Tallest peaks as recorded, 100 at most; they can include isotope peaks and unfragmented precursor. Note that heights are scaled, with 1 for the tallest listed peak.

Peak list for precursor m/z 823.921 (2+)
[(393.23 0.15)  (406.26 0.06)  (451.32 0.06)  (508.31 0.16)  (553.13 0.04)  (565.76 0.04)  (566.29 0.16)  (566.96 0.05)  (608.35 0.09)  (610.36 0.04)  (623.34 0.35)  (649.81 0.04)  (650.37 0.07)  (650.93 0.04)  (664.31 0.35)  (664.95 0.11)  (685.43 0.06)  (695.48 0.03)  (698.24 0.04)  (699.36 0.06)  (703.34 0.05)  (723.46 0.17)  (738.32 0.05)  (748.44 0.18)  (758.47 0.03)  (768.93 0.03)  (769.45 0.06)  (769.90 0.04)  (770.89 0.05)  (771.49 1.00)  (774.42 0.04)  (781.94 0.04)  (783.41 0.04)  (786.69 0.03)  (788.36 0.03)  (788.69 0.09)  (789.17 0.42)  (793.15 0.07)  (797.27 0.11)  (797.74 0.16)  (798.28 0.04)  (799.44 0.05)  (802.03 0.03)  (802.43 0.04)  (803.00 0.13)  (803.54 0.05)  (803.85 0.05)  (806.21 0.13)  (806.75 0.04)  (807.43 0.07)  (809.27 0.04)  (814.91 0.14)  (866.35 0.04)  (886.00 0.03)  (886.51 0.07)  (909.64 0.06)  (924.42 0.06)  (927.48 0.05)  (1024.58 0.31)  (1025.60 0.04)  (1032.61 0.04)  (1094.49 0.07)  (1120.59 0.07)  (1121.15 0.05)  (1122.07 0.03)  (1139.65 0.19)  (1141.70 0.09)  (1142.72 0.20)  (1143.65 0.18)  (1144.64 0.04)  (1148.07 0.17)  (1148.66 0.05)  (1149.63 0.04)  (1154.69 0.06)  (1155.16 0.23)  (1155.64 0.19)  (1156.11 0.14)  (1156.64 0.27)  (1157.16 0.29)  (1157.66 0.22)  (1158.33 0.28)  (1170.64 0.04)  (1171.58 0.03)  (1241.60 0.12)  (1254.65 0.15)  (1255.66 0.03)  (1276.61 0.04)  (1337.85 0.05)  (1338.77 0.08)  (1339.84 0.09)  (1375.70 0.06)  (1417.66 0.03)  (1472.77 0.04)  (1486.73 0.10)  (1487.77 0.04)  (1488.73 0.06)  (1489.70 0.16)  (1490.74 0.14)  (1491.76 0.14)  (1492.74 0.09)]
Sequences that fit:
- [+304.2071]-TFGIVSN[+0.9840]DDAFR (0.99)
Chemical formula: C67[13C]7H112N16[15N]2O24 | Share of listed intensity explained: 21% | Cleavages seen: 9 of 11 | Protein's organism: Streptomyces formicae | Observed mass: 1645.827 Da | Residues whose order the peaks leave open: V5-S6, A10-F11
Fragment annotation:
* 623.34 = y5
* 1024.58 = b7
* 1139.65 = b8
* 723.46 = b4
* 508.31 = y4
* 393.23 = y3
* 1254.65 = b9
* 814.91 = p-H2O++
* 1241.60 = y11
* 1094.49 = y10
* 406.26 = b1
* 924.42 = y8
* 909.64 = b6
* 738.32 = y6
* 1472.77 = b11
* 610.36 = b3
* 1025.60 = b7 isotope
* 695.48 = a4
* 1255.66 = b9 isotope

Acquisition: The sample was taken from Streptomyces formicae. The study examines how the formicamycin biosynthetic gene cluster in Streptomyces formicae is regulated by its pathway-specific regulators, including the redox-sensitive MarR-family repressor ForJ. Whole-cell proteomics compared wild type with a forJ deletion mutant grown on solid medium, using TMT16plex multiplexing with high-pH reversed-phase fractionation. Experimental condition: material: whole-cell biomass; medium: SFM agar; time: 5 days growth. Proteins were digested with trypsin. Measured on Orbitrap Eclipse (CID). MS2 resolution: low (0.5 m/z tolerance).